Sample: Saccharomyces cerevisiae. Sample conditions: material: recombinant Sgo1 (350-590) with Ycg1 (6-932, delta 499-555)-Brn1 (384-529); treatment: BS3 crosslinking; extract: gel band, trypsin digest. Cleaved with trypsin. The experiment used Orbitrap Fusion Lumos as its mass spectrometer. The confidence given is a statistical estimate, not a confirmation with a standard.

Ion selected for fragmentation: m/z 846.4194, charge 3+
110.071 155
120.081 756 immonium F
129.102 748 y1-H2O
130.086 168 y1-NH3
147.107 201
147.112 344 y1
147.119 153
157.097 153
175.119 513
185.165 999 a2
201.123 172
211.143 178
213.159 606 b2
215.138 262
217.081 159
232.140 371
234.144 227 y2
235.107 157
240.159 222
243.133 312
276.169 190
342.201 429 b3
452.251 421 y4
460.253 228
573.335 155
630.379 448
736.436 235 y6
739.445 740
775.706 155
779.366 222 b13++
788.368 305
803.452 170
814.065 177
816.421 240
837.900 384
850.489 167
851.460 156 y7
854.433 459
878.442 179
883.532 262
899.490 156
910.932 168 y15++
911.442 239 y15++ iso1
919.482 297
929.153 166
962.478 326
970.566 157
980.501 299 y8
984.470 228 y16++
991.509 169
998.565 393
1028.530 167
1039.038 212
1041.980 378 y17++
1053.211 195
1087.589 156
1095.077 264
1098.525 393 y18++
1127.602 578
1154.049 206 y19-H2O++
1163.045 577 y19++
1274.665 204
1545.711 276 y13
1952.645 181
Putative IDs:
  VLEIDFFKTDDSFEDK(cam)VFASK (moderate, 70%)
Observed mass: 2536.236 Da